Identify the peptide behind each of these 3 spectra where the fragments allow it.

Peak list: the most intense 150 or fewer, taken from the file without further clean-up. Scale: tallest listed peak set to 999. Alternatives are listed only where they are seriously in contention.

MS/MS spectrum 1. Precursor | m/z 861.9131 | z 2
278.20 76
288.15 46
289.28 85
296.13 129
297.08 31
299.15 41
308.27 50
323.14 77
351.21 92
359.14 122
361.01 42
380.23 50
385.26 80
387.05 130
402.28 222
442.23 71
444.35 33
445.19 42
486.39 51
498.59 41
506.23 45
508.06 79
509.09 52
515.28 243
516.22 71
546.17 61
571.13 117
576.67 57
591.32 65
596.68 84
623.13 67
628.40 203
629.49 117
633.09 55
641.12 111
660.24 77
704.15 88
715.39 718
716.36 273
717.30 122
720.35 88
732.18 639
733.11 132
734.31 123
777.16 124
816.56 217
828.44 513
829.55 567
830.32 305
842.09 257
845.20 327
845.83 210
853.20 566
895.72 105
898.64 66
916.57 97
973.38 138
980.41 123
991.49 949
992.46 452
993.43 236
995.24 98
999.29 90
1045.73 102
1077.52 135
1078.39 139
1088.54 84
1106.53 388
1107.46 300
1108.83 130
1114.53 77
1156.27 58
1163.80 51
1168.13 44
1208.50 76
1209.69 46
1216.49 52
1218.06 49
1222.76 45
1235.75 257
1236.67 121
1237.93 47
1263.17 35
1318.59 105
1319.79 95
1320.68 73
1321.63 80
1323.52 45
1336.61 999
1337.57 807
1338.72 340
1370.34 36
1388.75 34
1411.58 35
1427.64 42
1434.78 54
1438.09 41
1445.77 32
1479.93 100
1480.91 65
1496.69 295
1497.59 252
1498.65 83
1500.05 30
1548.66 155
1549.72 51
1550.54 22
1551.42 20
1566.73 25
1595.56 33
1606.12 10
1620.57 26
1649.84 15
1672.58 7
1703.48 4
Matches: no reliable match
Measured neutral mass: 1721.812 Da

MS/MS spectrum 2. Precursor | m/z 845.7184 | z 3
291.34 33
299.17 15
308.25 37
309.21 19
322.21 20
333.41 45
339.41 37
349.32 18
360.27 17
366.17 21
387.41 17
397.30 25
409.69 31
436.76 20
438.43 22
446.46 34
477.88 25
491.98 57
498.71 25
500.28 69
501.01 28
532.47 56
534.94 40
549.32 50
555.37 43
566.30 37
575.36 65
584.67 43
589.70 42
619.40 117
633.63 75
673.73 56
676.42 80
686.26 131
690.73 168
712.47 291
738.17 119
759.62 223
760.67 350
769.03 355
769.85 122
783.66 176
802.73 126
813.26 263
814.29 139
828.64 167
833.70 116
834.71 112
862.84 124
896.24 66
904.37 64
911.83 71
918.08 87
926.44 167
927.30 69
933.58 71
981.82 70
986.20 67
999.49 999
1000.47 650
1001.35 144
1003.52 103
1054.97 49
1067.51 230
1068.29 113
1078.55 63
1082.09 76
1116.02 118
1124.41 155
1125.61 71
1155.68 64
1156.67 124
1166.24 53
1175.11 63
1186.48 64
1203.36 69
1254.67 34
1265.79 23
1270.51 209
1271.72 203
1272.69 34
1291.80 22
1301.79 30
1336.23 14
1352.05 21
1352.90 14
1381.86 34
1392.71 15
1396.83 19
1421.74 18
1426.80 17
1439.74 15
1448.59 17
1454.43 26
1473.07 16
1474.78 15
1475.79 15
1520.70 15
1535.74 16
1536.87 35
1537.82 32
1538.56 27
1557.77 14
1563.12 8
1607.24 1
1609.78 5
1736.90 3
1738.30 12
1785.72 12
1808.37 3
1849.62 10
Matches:
1) (+57.02)-AFKQYANDNGVDGVWTYDDATK (confidence 50%)
2) AFK(+57.02)QYANDNGVDGVWTYDDATK (confidence 10%)
3) AFKQYAND(+57.02)NGVDGVWTYDDATK (confidence 5%)
Positional isomers that this scan does not fully resolve.
Measured neutral mass: 2534.133 Da
Annotated peaks under the best match: 500.28: y8^2+; 549.32: y5; 555.37: b9^2+; 676.42: y12-18^2+; 690.73: b12^2+; 712.47: y6; 760.67: b14-17^2+; 769.03: b14^2+; 813.26: y7; 814.29: y7 iso1; 828.64: y15^2+; 999.49: y8; 1000.47: y8 iso1; 1155.68: y10; 1265.79: b11; 1270.51: y11; 1536.87: b14; 1537.82: b14 iso1

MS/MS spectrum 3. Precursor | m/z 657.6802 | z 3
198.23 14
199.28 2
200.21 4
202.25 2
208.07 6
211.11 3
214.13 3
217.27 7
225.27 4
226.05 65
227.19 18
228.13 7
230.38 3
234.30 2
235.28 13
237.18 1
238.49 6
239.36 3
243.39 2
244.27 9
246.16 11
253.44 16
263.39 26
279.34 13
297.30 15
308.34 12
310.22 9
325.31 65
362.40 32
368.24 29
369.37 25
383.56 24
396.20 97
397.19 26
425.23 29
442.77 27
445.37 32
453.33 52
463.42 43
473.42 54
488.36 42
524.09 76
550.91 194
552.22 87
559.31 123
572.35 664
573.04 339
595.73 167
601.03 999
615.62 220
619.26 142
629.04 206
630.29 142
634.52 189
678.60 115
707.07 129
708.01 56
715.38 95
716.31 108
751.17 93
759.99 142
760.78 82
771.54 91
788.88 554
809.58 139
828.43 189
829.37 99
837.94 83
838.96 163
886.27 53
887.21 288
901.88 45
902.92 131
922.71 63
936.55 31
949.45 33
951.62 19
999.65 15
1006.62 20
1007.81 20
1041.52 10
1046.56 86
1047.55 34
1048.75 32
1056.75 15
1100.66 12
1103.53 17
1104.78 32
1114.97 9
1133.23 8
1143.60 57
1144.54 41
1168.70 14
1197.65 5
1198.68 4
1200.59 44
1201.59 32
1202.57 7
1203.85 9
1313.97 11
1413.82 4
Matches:
1) (+57.02)-APQVYVLPPPAEEM(+15.99)TKK (confidence 40%)
Measured neutral mass: 1970.019 Da
Annotated peaks: 226.05: b2; 425.23: a4; 453.33: b4; 463.42: b8^2+; 524.09: y9^2+; 572.35: y10^2+; 595.73: b11^2+; 629.04: y11^2+; 678.60: y12^2+; 715.38: b6; 751.17: y13-18^2+; 759.99: y13^2+; 809.58: y14^2+; 828.43: b7; 829.37: b7 iso1; 949.45: y8; 1046.56: y9; 1047.55: y9 iso1; 1143.60: y10; 1144.54: y10 iso1

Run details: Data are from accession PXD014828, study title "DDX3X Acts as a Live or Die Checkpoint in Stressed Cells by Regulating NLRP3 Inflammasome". Organism(s): Mus musculus. The protein sample was treated with trypsin for digestion. The instrument in this experiment was Q Exactive. The fragment scans are low resolution (about ±0.5 m/z).